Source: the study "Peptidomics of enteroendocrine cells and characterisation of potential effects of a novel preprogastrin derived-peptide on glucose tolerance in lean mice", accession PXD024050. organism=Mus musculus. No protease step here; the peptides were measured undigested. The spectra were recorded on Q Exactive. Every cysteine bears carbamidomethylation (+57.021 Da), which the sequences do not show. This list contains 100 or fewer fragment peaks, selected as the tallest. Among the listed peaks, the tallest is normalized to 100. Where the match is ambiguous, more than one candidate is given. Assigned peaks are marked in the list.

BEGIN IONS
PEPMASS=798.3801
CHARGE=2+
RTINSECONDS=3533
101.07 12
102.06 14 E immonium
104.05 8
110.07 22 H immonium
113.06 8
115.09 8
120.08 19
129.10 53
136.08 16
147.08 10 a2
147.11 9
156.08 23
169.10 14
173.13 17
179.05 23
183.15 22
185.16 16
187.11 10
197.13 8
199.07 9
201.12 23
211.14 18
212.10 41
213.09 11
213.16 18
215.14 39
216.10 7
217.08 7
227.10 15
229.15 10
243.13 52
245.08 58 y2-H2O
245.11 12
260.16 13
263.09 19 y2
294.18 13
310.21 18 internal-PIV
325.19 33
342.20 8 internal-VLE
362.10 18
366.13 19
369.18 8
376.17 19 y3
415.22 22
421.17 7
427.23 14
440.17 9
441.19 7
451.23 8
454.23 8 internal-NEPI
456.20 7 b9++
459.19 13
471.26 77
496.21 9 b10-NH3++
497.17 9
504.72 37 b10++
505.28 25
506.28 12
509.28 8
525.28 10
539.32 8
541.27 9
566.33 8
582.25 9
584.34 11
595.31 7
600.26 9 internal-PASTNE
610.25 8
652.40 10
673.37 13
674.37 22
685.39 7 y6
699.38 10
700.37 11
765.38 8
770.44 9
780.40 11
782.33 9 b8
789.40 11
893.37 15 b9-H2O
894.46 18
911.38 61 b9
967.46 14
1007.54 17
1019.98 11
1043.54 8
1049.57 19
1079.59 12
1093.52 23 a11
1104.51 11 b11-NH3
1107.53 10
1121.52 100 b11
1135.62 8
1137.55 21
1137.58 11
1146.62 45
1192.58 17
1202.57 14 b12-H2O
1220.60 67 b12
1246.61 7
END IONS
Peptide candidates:
#1 SSHPASTNEPIVLED: high, 90%
Theoretical neutral mass: 1594.7475 Da; Precursor error: -1.1 ppm; Intensity explained: 31%; Bonds covered: 6 of 14; From protein: Metastasis-associated protein MTA2 (Mta2, Q9R190); Residues: 654-668